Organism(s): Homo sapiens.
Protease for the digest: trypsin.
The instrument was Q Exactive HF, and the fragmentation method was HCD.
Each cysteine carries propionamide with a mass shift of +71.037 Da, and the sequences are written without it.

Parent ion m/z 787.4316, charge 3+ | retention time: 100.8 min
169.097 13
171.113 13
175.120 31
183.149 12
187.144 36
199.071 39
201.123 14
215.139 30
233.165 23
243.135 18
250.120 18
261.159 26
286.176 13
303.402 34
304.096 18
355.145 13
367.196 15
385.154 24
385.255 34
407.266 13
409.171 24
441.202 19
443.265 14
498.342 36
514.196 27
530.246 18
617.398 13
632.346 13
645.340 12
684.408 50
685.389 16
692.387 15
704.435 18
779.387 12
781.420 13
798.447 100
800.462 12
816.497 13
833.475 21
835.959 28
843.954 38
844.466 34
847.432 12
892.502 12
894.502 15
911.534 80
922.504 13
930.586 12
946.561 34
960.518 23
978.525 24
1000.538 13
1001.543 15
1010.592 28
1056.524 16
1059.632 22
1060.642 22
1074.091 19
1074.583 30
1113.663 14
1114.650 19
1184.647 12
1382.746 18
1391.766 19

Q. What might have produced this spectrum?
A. {"LFLEQFSIPTCVLNGELPLR": 0.99}

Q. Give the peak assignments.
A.
175.120 → y1
233.165 → a2
261.159 → b2
385.255 → y3
498.342 → y4
684.408 → y6
781.420 → prec-H2O(3+)
798.447 → y7
847.432 → b7-H2O
894.502 → y8-NH3
911.534 → y8
960.518 → b8-H2O
978.525 → b8
1010.592 → y9
1184.647 → y10
1382.746 → y12

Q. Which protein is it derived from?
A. Probable ATP-dependent RNA helicase DDX56 (DDX56, Q9NY93), residues 276 to 295.

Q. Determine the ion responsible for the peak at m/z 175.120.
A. m/z: 175.120 | Ion: y1 | Description: the last residue (R), charge 1+

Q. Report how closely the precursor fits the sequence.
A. Since the calculated m/z is 787.4276, the error works out to +5.1 ppm.